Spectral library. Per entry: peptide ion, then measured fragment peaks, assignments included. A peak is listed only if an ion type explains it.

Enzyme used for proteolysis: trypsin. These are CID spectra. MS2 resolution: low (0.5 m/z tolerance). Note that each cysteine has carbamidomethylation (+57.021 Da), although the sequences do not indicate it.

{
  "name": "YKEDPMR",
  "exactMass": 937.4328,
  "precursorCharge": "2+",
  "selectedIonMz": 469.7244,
  "peak_mz": [175.13,274.13,275.18,292.25,306.24,386.28,388.38,518.18,536.17,537.22,629.25,647.28,648.23],
  "rel_int": [15,3,6,20,9,10,28,25,40,8,6,100,24],
  "assignment": ["y1","b2-H2O","b2-NH3","b2","y2","y3-NH3","y6++","y4","b4","b4 iso1","y5-H2O","y5","y5 iso1"]
}
Estimated confidence: 99%

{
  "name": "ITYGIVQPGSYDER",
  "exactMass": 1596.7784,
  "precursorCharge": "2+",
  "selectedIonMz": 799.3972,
  "peak_mz": [304.24,407.28,417.20,435.22,520.24,530.24,548.29,549.23,582.25,629.39,630.40,647.25,648.24,669.34,726.34,823.38,824.47,934.45,935.44,951.39,952.42,1016.55,1050.43,1051.45,1163.57,1164.64,1220.56,1221.59],
  "rel_int": [3,2,6,5,4,6,8,2,2,10,3,12,3,2,2,100,26,9,4,35,10,3,34,13,3,1,5,2],
  "assignment": ["y2","a4","b4-H2O","b4","a5","b5-H2O","b5","b5 iso1","y4","b6-H2O","b6-H2O iso1","b6","b6 iso1","y5","y6","y7","y7 iso1","y8-NH3","y8-NH3 iso1","y8","y8 iso1","b10","y9","y9 iso1","y10","y10 iso1","y11","y11 iso1"]
}
Estimated confidence: 99%

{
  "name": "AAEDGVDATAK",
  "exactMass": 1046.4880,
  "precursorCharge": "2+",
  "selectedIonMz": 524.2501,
  "peak_mz": [218.15,244.15,272.17,319.26,372.31,387.20,388.34,390.25,391.21,444.28,505.22,543.22,544.22,604.35,605.34,640.25,658.21,661.29,662.32,729.26,758.35,776.37,777.38,830.40,883.43,887.43,888.50,901.44,905.37,906.36],
  "rel_int": [8,7,12,18,7,22,3,27,5,44,9,16,3,24,6,3,6,84,16,7,7,100,21,5,3,21,6,4,73,15],
  "assignment": ["y2","a3","b3","y3","y4-H2O","b4","b4 iso1","y4","y4 iso1","b5 or y9-H2O++","y5","b6","b6 iso1","y6","y6 iso1","b7-H2O","b7","y7","y7 iso1","b8","y8-H2O","y8","y8 iso1","b9","b10-H2O","y9-H2O","y9-H2O iso1","b10","y9","y9 iso1"]
}
Estimated confidence: 99%

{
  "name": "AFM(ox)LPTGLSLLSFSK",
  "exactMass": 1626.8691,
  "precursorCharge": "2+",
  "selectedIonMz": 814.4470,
  "peak_mz": [366.18,381.24,468.26,479.23,575.43,581.26,847.44,894.58,951.57,952.56,1052.66,1131.61,1132.75,1149.65,1150.65,1160.58,1247.63,1262.74,1263.72],
  "rel_int": [12,1,7,5,4,5,4,4,6,1,4,6,1,100,15,6,3,15,3],
  "assignment": ["b3","y3","y4","b4","y11++","y5","b8","y8","y9","y9 iso1","y10","y11-H2O","y11-H2O iso1","y11","y11 iso1","b11","b12","y12","y12 iso1"]
}
Estimated confidence: 99%

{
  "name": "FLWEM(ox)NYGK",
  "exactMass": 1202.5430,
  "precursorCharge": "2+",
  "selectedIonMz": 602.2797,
  "peak_mz": [233.22,261.22,367.33,447.38,472.44,628.37,629.48,723.45,739.39,757.36,758.37,943.46,944.47,983.46,1000.48,1057.53],
  "rel_int": [19,11,2,6,100,16,5,3,3,42,15,98,43,3,4,3],
  "assignment": ["a2","b2","y3","b3","y7++","y5","y5 iso1","b5","y6-H2O","y6","y6 iso1","y7","y7 iso1","b7-NH3","b7","b8"]
}
Estimated confidence: 99%